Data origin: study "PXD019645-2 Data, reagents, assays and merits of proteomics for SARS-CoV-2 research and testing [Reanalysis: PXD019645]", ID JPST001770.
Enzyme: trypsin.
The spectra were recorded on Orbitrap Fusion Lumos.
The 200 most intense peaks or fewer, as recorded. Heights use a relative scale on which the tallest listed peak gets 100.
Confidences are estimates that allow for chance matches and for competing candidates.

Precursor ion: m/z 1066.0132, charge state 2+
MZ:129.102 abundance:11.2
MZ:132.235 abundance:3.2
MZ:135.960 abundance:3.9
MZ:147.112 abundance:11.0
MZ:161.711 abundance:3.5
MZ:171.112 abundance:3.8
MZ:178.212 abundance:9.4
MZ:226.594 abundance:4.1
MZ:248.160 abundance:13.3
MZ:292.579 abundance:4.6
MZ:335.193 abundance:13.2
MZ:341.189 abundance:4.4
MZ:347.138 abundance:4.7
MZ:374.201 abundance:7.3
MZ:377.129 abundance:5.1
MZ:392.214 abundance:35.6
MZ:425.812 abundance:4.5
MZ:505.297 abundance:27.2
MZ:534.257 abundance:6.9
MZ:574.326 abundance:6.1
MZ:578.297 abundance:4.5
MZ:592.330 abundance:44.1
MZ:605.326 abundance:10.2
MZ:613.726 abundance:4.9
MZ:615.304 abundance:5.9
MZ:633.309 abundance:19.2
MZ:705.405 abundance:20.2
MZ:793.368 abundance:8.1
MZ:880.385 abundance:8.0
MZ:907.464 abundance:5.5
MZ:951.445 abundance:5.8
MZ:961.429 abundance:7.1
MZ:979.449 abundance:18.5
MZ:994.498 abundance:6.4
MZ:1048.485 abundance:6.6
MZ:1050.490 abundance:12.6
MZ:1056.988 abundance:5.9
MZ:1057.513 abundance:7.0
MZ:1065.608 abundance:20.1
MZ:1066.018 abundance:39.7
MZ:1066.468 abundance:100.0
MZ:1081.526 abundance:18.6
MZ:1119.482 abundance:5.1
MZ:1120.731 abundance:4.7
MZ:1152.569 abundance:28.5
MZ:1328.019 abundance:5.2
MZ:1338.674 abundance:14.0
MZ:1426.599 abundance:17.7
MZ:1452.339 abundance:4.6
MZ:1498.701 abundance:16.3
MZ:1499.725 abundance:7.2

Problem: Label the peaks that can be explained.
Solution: 129.102 [y1-H2O] | 147.112 [y1] | 171.112 [internal VA] | 248.160 [y2] | 335.193 [y3] | 347.138 [internal SVC[Carbamidomethyl]] | 374.201 [y4-H2O] | 377.129 [internal SSSD] | 392.214 [y4] | 505.297 [y5] | 534.257 [b6] | 574.326 [y6-H2O] | 592.330 [y6] | 605.326 [a7] | 615.304 [b7-H2O] | 633.309 [b7] | 705.405 [y7] | 880.385 [b9] | 907.464 [y9] | 961.429 [b10-H2O] | 979.449 [b10] | 994.498 [y10] | 1050.490 [b11] | 1056.988 [p-H2O^2] | 1057.513 [p-NH3^2] | 1081.526 [y11] | 1152.569 [y12] | 1338.674 [y14] | 1426.599 [b15] | 1498.701 [y15]

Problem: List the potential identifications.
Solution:
* KGSSSSVC[Carbamidomethyl]SVASSSDISLGSTK | 0.99

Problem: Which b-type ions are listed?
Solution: b6, b7, b9, b10, b11 and b15.